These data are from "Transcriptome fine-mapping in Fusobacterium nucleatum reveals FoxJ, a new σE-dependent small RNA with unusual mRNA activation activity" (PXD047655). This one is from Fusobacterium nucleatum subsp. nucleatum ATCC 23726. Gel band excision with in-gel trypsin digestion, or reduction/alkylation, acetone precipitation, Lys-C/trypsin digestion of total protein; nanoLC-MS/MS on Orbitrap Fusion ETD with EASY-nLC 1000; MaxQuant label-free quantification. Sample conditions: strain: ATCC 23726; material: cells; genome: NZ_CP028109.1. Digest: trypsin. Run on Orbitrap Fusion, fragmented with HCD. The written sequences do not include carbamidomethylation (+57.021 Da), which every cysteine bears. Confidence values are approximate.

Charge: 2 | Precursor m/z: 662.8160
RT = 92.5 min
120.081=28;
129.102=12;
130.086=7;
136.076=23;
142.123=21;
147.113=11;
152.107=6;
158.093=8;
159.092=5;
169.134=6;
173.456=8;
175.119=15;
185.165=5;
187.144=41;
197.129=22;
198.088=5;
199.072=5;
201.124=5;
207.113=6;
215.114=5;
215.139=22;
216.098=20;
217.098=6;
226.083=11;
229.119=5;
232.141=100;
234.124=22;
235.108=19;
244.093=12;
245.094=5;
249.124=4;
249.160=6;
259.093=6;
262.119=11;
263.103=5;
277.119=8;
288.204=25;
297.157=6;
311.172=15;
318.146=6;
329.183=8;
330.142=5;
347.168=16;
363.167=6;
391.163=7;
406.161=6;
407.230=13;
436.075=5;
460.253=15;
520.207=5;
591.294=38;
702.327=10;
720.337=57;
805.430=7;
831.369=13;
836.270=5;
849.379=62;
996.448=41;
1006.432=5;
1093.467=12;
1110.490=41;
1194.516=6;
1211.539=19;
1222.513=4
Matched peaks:
* 120.081 = Imm-F
* 158.093 = y1-NH3
* 175.119 = y1
* 187.144 = a2
* 197.129 = b2-H2O
* 198.088 = internal TN-H2O
* 201.124 = internal LD-CO
* 215.114 = y2-NH3
* 215.139 = b2
* 216.098 = internal TN
* 229.119 = internal LD
* 232.141 = y2
* 234.124 = internal NF-CO
* 249.124 = internal FE-CO
* 259.093 = internal EE
* 262.119 = internal NF
* 277.119 = internal FE
* 311.172 = b3-H2O
* 329.183 = b3
* 330.142 = y3-NH3
* 347.168 = y3
* 363.167 = internal TNF
* 391.163 = internal NFE
* 406.161 = internal FEE
* 460.253 = y4
* 520.207 = internal NFEE
* 591.294 = y5
* 702.327 = y6-H2O
* 720.337 = y6
* 831.369 = y7-H2O
* 849.379 = y7
* 996.448 = y8
* 1110.490 = y9
* 1194.516 = y10-NH3
* 1211.539 = y10
Candidate peptides:
1. ITNFEEMLDGR	firm
Modifications: none | Chemical formula: C56H89N15O20S | Precursor mass error: +3.4 ppm | Share of listed intensity explained: 73% | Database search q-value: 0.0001 | Source protein: Bifunctional purine biosynthesis protein PurH (purH, Q8REV6) | Protein positions: 52-62 | Taxon: Fusobacterium nucleatum | Order not fixed by the main ion series: none